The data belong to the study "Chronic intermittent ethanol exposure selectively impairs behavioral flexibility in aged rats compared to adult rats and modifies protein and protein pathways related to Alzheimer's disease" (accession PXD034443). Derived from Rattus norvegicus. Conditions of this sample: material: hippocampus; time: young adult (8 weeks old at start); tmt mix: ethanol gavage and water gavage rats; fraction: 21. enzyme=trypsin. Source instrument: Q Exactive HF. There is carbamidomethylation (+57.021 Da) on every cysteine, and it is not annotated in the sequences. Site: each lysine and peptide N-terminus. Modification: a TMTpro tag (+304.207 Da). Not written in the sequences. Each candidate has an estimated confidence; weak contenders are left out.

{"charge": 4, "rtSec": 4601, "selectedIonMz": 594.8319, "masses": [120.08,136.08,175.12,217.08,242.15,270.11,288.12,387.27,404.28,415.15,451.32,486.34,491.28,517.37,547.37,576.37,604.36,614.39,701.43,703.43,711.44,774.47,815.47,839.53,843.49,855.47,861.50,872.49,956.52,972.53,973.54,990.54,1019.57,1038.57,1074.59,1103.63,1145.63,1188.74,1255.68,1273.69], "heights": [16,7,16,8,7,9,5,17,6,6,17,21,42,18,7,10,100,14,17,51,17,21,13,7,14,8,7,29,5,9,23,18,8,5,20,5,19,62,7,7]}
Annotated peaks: 604.36 b3, 703.43 b4, 491.28 b2, 872.49 y8, 973.54 y9, 774.47 b5, 486.34 y4, 1074.59 y10, 1145.63 y11, 990.54 b7, 387.27 y3, 701.43 y6, 175.12 y1, 843.49 b6-H2O, 614.39 y5, 815.47 y7, 576.37 a3, 972.53 b7-H2O, 270.11 internal ASE-H2O, 855.47 y8-NH3, 217.08 internal SE, 861.50 b6, 1255.68 y12-H2O, 242.15 internal IQ, 1273.69 y12, 956.52 y9-NH3, 1103.63 b8, 288.12 internal ASE
Suggested sequence: GELVASEIQATTGNSQVLVR (99%)
PTMs: only the fixed ones
Calculated monoisotopic mass: 2375.2981 Da
Mass error: +0.2 ppm
Intensity explained: 75%
Bonds covered: 17 of 19
Precursor neutral mass: 2375.298 Da